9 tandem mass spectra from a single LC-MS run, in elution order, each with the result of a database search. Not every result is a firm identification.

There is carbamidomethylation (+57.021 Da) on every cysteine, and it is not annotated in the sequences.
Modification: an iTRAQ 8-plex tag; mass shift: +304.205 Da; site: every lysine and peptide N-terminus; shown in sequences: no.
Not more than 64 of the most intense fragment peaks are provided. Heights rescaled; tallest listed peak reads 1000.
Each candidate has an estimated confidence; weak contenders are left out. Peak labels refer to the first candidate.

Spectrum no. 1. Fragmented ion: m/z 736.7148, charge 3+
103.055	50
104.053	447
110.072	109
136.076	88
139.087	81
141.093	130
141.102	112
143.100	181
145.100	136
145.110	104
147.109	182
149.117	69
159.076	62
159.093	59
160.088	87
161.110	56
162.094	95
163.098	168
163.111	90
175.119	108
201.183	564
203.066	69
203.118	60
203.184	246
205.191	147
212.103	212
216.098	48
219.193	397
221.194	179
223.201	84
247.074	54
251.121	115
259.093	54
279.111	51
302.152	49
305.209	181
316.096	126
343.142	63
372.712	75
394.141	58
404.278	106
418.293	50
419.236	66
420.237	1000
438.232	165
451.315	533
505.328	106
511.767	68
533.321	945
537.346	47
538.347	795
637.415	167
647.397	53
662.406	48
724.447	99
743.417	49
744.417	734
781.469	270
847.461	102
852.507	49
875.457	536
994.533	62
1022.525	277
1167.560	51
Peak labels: 451.315 y1 +K, 538.347 y2 +S, 637.415 y3 +V, 724.447 y4 +S, 781.469 y5 +G, 852.507 y6 +A, 420.237 b1 +D, 533.321 b2 +I, 744.417 b4 +PN, 875.457 b5 +M, 1022.525 b6 +F, 505.328 a2, 847.461 a5, 994.533 a6, 159.076 int(SA), 203.066 int(DS), 212.103 int(PN), 216.098 int(SAG), 247.074 int(MD), 343.142 int(PNM), 394.141 int(FMD), 104.053 M immonium, 305.209 cleaved tag
Best candidate: DIPNMFMDSAGSVSK as its M+1 isotope
Assignment confidence: near certain, 99%
Matched intensity: 59%
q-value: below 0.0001

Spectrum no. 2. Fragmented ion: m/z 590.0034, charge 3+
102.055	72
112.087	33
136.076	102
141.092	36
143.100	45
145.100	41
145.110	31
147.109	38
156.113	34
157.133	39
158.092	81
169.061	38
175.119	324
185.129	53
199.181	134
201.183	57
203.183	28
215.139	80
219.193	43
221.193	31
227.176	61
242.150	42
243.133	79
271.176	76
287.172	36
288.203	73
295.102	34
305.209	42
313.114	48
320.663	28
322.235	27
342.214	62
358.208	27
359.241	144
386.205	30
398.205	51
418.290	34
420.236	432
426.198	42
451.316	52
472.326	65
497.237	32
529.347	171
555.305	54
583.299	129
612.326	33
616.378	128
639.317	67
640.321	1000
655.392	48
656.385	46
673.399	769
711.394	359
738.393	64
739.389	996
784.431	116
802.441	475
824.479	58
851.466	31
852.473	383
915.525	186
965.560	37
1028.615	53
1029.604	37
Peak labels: 175.119 y1 +R, 288.203 y2 +L, 359.241 y3 +A, 472.326 y4 +L, 529.347 y5 +G, 616.378 y6 +S, 673.399 y7 +G, 802.441 y8 +E, 915.525 y9 +L, 1028.615 y10 +L, 420.236 b1 +D, 583.299 b2 +Y, 640.321 b3 +G, 739.389 b4 +V, 852.473 b5 +L, 965.560 b6 +L, 158.092 y1-NH3, 271.176 y2-NH3, 342.214 y3-NH3, 655.392 y7-H2O, 656.385 y7-NH3, 784.431 y8-H2O, 555.305 a2, 612.326 a3, 711.394 a4, 824.479 a5, 157.133 int(LA-CO), 185.129 int(LA), 199.181 int(LL-CO), 215.139 int(LE-CO), 227.176 int(LL), 242.150 int(GLA), 243.133 int(LE), 102.055 E immonium, 112.087 R-NH3 immonium, 136.076 Y immonium
Best candidate: DYGVLLEGSGLALR as its M+1 isotope
Assignment confidence: near certain, 99%
Matched intensity: 86%
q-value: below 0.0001

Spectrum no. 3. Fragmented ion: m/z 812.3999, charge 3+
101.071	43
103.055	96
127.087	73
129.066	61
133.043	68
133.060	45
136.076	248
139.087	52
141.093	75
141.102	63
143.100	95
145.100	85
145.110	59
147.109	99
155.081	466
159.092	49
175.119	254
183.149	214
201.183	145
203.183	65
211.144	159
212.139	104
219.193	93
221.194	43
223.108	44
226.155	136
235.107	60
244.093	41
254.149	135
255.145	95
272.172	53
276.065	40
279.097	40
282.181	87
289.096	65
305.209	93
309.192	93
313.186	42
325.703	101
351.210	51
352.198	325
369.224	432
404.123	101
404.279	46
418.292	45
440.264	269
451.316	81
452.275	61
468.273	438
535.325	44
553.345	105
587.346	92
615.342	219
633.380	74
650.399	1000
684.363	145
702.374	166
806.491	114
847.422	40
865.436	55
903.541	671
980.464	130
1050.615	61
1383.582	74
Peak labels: 175.119 y1 +R, 272.172 y2 +P, 369.224 y3 +P, 440.264 y4 +A, 553.345 y5 +L, 650.399 y6 +P, 325.703 y6^2, 806.491 y8 +GV, 903.541 y9 +P, 452.275 y9^2, 1050.615 y10 +F, 468.273 b1 +Y, 615.342 b2 +F, 702.374 b3 +S, 865.436 b4 +Y, 980.464 b5 +D, 1383.582 b9, 255.145 y2-NH3, 352.198 y3-NH3, 684.363 b3-H2O, 847.422 b4-H2O, 587.346 a2, 101.071 int(GA-CO), 127.087 int(PG-CO), 129.066 int(GA), 155.081 int(PG), 183.149 int(PL-CO), 211.144 int(PL), 235.107 int(FS), 244.093 int(GAD), 254.149 int(PGV), 276.065 int(DC), 279.097 int(YD), 282.181 int(PLA), 289.096 int(CGA), 404.123 int(DCGA), 535.325 int(PGVPLA), 133.043 C(cam) immonium, 136.076 Y immonium
Best candidate: YFSYDCGADFPGVPLAPPR as its M+2 isotope
Assignment confidence: near certain, 99%
Matched intensity: 79%
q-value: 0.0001

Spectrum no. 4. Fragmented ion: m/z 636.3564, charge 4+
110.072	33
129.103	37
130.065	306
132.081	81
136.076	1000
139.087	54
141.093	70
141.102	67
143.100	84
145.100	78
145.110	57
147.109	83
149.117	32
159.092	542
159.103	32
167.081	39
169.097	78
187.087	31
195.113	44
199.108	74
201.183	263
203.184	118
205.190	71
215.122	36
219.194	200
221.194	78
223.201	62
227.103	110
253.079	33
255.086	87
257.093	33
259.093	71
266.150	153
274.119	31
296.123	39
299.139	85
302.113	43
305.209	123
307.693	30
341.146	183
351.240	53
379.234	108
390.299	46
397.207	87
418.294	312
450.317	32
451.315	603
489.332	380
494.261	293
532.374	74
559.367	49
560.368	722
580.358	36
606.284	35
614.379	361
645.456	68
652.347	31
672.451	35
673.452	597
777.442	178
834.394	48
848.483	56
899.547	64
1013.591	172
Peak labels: 451.315 y1 +K, 614.379 y2 +Y, 307.693 y2^2, 777.442 y3 +Y, 848.483 y4 +A, 418.294 b1 +L, 489.332 b2 +A, 560.368 b3 +A, 673.452 b4 +L, 899.547 b6 +PE, 1013.591 b7 +N, 390.299 a1, 532.374 a3, 645.456 a4, 141.102 int(PA-CO), 169.097 int(PA), 195.113 int(PP), 199.108 int(PE-CO), 227.103 int(PE), 266.150 int(PPA), 274.119 int(DW-CO), 302.113 int(DW), 341.146 int(PEN), 379.234 int(PPAI), 397.207 int(PAID), 494.261 int(PPAID), 606.284 int(PENPPA), 136.076 Y immonium, 159.092 W immonium, 305.209 cleaved tag
Best candidate: LAALPENPPAIDWAYYK as its M+2 isotope
Assignment confidence: near certain, 99%
Matched intensity: 73%
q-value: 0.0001

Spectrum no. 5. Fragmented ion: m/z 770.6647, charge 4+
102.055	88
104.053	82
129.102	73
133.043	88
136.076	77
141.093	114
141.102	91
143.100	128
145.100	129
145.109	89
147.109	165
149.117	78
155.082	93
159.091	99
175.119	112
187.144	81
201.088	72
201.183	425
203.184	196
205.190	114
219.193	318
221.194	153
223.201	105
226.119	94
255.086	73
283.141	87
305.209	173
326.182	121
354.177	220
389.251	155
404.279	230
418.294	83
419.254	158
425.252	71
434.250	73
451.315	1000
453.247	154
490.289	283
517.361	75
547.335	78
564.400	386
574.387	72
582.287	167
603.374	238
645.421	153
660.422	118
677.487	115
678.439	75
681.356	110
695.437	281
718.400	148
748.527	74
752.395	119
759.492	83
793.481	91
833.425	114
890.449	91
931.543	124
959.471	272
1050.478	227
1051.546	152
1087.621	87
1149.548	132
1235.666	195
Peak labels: 451.315 y1 +K, 564.400 y2 +I, 677.487 y3 +L, 748.527 y4 +A, 419.254 b1 +N, 490.289 b2 +A, 603.374 b3 +I, 718.400 b4 +D, 833.425 b5 +D, 890.449 b6 +G, 1050.478 b7 +C, 1149.548 b8 +V, 226.119 int(PGA), 283.141 int(PGAG), 354.177 int(PGAGA), 453.247 int(PGAGAV), 102.055 E immonium, 104.053 M immonium, 133.043 C(cam) immonium, 305.209 cleaved tag
Best candidate: NAIDDGCVVPGAGAVEVAMAEALIK as its M+1 isotope
Assignment confidence: near certain, 99%
Matched intensity: 41%
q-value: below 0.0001

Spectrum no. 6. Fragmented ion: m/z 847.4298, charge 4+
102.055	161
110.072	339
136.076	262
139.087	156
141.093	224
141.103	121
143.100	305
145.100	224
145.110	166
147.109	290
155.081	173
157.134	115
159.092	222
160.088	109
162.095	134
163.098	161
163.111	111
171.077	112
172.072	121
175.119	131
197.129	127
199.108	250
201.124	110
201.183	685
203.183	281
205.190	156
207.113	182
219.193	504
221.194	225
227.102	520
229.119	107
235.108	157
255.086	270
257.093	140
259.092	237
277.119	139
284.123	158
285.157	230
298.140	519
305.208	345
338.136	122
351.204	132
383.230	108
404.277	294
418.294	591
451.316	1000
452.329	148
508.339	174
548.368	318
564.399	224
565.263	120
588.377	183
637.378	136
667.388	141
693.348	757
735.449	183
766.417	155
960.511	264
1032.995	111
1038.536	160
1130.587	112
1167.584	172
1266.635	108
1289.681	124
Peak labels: 451.316 y1 +K, 588.377 y2 +H, 735.449 y3 +F, 1038.536 y6 +GMD, 1167.584 y7 +E, 1266.635 y8 +V, 418.294 b1 +I, 693.348 b3 +CD, 960.511 b6 +PGL, 1130.587 b8-H2O, 285.157 int(LGN), 298.140 int(PEA), 102.055 E immonium, 110.072 H immonium
Best candidate: ICDPGLTSFEPEALGNLVEGMDFHK as its M+2 isotope
Assignment confidence: likely, 75%
Close rivals: ICDPGLTSFEPEALGN(deam)LVEGMDFHK as its M+1 isotope - long shot, 10%
The extra dalton could be deamidation or an isotope peak.

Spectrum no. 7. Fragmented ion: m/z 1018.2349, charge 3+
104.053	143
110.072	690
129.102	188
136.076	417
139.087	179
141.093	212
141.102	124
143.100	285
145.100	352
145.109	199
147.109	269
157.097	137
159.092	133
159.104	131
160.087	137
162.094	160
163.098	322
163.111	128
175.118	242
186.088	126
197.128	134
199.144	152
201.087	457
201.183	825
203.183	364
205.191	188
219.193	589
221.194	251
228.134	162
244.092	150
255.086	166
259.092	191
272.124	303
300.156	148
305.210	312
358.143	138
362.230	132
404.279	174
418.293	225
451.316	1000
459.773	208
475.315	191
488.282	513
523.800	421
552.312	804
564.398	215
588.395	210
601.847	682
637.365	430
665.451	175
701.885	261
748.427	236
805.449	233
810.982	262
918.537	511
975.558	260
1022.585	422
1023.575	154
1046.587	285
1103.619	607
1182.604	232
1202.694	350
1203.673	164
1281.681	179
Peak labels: 451.316 y1 +K, 564.398 y2 +I, 665.451 y3 +T, 1022.585 y6 +PME, 1182.604 y7 +C, 1281.681 y8 +V, 362.230 b1 +G, 475.315 b2 +L, 588.395 b3 +L, 748.427 b4 +C, 805.449 b5 +G, 918.537 b6 +L, 975.558 b7 +G, 1046.587 b8 +A, 1103.619 b9 +G, 1202.694 b10 +V, 186.088 int(GAG), 228.134 int(GLG), 272.124 int(AEA), 300.156 int(VAE), 358.143 int(PME), 104.053 M immonium, 305.210 cleaved tag
Best candidate: GLLCGLGAGVAEAVVVVCPMETIK as its M+1 isotope
Assignment confidence: near certain, 99%
Matched intensity: 35%
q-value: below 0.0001

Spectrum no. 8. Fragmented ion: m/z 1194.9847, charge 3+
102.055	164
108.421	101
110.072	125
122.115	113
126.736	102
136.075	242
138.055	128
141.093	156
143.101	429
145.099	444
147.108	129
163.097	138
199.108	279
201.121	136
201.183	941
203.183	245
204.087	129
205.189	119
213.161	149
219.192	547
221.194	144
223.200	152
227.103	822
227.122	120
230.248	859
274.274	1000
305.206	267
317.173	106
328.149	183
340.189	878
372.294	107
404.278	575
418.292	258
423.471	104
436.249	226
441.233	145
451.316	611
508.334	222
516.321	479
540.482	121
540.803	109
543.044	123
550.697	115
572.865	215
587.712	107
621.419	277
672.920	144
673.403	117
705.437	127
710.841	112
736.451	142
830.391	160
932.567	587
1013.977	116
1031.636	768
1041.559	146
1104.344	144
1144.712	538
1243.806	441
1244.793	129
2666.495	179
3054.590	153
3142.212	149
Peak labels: 451.316 y1 +K, 508.334 y2 +G, 621.419 y3 +L, 736.451 y4 +D, 404.278 b1 +V, 705.437 b4 +LST, 932.567 b6 +LN, 1031.636 b7 +V, 1144.712 b8 +L, 1243.806 b9 +V, 328.149 int(TPE), 441.233 int(TPEL), 102.055 E immonium
Best candidate: VLSTLNVLVTPELLETGVECTASN(deam)DLGK as its M+1 isotope
Assignment confidence: toss-up, 60%
Close rivals: VLSTLNVLVTPELLETGVECTASNDLGK as its M+2 isotope - long shot, 30%
The extra dalton could be deamidation or an isotope peak.

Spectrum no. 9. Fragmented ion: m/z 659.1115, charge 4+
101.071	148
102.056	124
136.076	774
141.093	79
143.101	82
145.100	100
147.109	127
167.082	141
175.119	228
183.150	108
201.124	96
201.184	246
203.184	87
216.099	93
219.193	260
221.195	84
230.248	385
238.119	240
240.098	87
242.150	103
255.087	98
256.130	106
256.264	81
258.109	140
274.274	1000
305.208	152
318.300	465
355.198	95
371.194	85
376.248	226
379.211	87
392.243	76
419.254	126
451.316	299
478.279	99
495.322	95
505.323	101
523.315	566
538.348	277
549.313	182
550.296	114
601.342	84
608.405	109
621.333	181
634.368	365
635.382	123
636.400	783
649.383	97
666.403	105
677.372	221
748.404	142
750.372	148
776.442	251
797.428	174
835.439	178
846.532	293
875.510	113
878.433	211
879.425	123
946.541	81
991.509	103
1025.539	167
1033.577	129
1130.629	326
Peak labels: 451.316 y1 +K, 538.348 y2 +S, 666.403 y3 +Q, 419.254 b1 +N, 550.296 b2 +M, 621.333 b3 +A, 750.372 b4 +E, 878.433 b5 +Q, 991.509 b6 +I, 649.383 y3-NH3, 101.071 Q immonium, 102.056 E immonium, 136.076 Y immonium
Best candidate: NMAEQIIQEIYSQIQSK as its M+2 isotope
Assignment confidence: very likely, 95%
Matched intensity: 22%
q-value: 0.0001

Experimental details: Organism: Homo sapiens. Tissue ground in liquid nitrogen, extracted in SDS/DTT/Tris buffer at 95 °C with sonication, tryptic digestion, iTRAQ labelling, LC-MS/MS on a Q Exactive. The sample: material: uterosacral ligament connective tissue. Proteins were subjected to digestion with trypsin. Spectra were acquired on Q Exactive.